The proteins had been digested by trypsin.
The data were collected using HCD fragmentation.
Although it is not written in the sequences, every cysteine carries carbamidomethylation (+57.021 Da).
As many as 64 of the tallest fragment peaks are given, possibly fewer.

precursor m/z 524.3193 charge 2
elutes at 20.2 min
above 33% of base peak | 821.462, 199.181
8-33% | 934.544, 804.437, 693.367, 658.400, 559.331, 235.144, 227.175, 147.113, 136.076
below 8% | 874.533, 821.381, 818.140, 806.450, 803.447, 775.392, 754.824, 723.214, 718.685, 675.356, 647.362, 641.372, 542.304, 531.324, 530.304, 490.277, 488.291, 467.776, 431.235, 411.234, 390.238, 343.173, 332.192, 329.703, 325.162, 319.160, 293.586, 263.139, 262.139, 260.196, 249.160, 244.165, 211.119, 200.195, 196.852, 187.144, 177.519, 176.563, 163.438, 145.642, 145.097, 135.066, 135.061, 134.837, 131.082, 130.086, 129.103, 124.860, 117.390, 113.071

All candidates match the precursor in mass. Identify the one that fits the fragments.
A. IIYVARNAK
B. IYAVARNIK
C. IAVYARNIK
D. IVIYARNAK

Candidate A: IIYVARNAK. Per candidate, the matched b and y ions number 12 for A, 4 for B, 4 for C and 6 for D.

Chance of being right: 0.99
Peaks accounted for: 129.103 is y(1)-H2O, 130.086 is y(1)-NH3, 136.076 is immonium Y, 147.113 is y(1), 199.181 is a(2), 227.175 is b(2), 235.144 is int YV-CO, 263.139 is int YV, 329.703 is y(6) 2+, 332.192 is y(3), 390.238 is b(3), 411.234 is y(7) 2+, 467.776 is y(8) 2+, 488.291 is y(4), 490.277 is int YVAR, 542.304 is y(5)-NH3, 559.331 is y(5), 641.372 is y(6)-NH3, 658.400 is y(6), 804.437 is y(7)-NH3, 821.462 is y(7), 934.544 is y(8)